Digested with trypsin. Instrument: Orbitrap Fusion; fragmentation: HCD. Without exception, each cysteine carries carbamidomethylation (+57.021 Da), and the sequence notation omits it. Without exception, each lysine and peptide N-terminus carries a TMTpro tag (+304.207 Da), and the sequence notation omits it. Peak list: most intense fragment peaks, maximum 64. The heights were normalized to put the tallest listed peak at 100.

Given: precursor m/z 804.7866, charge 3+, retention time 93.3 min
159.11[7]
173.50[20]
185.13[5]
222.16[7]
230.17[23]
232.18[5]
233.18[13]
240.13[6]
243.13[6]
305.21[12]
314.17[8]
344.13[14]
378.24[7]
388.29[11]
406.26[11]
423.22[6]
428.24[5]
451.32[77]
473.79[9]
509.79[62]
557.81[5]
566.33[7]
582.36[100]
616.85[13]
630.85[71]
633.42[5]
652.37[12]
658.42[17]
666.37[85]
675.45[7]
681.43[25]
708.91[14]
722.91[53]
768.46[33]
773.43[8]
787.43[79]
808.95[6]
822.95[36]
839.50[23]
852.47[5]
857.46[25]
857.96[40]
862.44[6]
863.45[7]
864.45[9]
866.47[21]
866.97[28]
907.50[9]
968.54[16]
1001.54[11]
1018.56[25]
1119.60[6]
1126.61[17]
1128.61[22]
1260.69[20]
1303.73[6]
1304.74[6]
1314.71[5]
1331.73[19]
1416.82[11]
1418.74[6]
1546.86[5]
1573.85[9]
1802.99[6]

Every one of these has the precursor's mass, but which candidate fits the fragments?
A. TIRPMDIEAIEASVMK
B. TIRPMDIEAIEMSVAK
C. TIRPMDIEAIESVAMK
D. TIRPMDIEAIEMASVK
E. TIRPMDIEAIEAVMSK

A.

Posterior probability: 99%
Peak labels: 451.32 = y_1, 582.36 = y_2, 681.43 = y_3, 768.46 = y_4, 839.50 = y_5, 968.54 = y_6, 406.26 = b_1, 675.45 = b_3, 1018.56 = b_6, 509.79 = b_6^2, 566.33 = b_7^2, 1260.69 = b_8, 630.85 = b_8^2, 1331.73 = b_9, 666.37 = b_9^2, 722.91 = b_10^2, 1573.85 = b_11, 787.43 = b_11^2, 822.95 = b_12^2, 866.47 = b_13^2, 658.42 = b_3-NH3, 378.24 = b_4-NH3^2, 1001.54 = b_6-NH3, 557.81 = b_7-NH3^2, 1314.71 = b_9-NH3, 857.46 = b_13-H2O^2, 1303.73 = a_9, 185.13 = AI internal, 243.13 = IE internal, 314.17 = IEA internal, 344.13 = PMD internal, 305.21 = intact tag, 857.96 = b_13-H2O^2+i, 866.97 = b_13^2+i, 1304.74 = a_9+i